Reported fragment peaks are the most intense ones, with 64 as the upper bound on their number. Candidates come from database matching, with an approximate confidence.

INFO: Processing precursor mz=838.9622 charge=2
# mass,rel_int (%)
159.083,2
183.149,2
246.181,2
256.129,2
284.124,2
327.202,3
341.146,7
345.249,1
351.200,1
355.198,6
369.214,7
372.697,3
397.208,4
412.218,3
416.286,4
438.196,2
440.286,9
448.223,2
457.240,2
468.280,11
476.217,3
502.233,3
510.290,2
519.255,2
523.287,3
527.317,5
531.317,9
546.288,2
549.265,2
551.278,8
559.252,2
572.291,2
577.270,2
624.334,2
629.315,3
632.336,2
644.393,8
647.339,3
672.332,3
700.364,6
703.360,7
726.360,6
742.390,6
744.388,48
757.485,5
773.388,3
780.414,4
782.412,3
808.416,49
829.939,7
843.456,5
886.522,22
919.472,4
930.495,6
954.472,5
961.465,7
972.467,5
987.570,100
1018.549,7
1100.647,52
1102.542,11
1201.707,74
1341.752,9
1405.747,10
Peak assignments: y2 at 246.181; y3 at 345.249; b5-CH4SO at 412.218; y4 at 416.286; a5 at 448.223; b5 at 476.217; y5 at 531.317; b6-H2O at 559.252; b6 at 577.270; y6 at 644.393; b7-H2O at 672.332; y7 at 757.485; b8-H2O at 773.388; p-H2O++ at 829.939; y8 at 886.522; y9 at 987.570; y10 at 1100.647; y11 at 1201.707; y13-CH4SO at 1341.752; y13 at 1405.747
Best match: GLTGM[Oxidation]TITELIDAVVK (99%)
Formula: C73H129N17O25S | Calculated mass: 1675.9066 Da | Error: +1.9 ppm | Share of listed intensity explained: 53% | Residues the ladder does not order: G1-T3, G4-M5, V15-K16

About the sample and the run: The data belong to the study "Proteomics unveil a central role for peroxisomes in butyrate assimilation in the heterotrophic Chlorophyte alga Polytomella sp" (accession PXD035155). The biological source of the sample is Polytomella sp. SAG 198.80. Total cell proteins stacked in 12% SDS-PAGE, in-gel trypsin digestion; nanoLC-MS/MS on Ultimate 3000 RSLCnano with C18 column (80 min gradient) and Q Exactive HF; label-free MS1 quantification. Sample conditions: strain: SAG 198.80; material: cells; medium: HBP medium with butyrate (1 gC/L); time: exponential growth phase. Digestion of the proteins employed trypsin. For these measurements the instrument was Q Exactive HF.